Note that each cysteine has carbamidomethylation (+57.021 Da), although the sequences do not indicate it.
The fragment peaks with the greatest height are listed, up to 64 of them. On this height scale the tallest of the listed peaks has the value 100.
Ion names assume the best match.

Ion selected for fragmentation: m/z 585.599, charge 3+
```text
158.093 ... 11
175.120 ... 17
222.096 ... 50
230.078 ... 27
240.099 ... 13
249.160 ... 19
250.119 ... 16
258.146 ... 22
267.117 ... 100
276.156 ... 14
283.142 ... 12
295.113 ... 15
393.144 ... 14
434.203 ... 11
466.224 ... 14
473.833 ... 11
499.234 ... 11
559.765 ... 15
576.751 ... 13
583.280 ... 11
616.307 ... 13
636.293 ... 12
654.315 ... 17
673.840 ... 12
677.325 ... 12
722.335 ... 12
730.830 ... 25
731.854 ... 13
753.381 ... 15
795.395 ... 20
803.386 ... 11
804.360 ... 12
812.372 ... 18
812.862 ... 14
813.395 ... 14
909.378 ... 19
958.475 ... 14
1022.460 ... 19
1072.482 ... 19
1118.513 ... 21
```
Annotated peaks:
* 230.078 = int ND
* 258.146 = y2-H2O
* 267.117 = a2
* 276.156 = y2
* 295.113 = b2
* 559.765 = y9 2+
* 616.307 = y10 2+
* 636.293 = y5-H2O
* 654.315 = y5
* 722.335 = y12-NH3 2+
* 730.830 = y12 2+
* 753.381 = y6
* 812.372 = y13 2+
* 1118.513 = y9
First choice: MYNDINNHVNTYEK
Confidence in the match: very strong
Other candidates: none found
PTMs: none
Matched intensity: 45%
Backbone bonds with an ion: 7 of 13
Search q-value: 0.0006
Neutral mass: 1753.775 Da
Cleavage: one end was not made by the enzyme

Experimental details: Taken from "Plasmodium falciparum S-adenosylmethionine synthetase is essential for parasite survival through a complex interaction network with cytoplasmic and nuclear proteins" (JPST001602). Recorded for this sample: organism: Plasmodium falciparum; strain: NF54; extract: streptavidin pull-down of biotinylated proteins; method: nanoLC-MS/MS Orbitrap Exploris 480 DDA positive mode. The sample was digested using trypsin. The fragmentation method was HCD.